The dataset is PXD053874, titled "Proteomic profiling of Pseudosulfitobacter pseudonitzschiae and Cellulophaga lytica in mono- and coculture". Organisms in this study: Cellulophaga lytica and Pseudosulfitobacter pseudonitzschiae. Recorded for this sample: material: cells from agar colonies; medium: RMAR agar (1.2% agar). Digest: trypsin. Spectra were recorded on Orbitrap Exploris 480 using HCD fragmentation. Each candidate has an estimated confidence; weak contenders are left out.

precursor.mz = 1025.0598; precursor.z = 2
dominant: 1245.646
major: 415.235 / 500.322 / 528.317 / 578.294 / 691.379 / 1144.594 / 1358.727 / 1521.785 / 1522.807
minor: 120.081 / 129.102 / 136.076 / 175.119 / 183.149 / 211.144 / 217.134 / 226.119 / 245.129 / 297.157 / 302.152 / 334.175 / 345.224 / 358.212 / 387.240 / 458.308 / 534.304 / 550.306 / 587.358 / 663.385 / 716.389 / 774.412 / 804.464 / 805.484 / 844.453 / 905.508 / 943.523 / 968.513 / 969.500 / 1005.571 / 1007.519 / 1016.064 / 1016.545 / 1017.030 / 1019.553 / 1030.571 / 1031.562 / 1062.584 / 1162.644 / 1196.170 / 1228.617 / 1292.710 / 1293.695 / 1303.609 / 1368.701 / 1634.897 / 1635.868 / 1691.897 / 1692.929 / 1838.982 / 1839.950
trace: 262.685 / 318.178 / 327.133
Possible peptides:
1. LPFGLYITNSVQEEIGLR	99%
Elemental formula: C94H149N23O28
Calculated monoisotopic mass: 2048.0942 Da
Measured neutral mass: 2048.105 Da
Residues the ladder does not order: G16-L17
Matched peaks: {"1245.646": "y11", "415.235": "b4", "1358.727": "y12", "1521.785": "y13", "691.379": "b6", "1144.594": "y10", "500.322": "a5", "578.294": "int(PFGLY)", "528.317": "b5", "968.513": "y17^2", "302.152": "int(PFG)", "211.144": "b2", "387.240": "a4", "345.224": "y3", "804.464": "b7", "844.453": "y7", "1016.545": "prec-NH3^2", "120.081": "imm. F", "663.385": "a6", "943.523": "y8", "175.119": "y1", "458.308": "y4", "183.149": "a2", "716.389": "y6", "358.212": "b3", "1691.897": "y15", "217.134": "int(PF-CO)", "136.076": "imm. Y", "587.358": "y5", "1838.982": "y16", "1228.617": "y11-NH3", "245.129": "int(PF)", "905.508": "b8", "1016.064": "prec-H2O^2", "1019.553": "b9", "334.175": "int(GLY)"}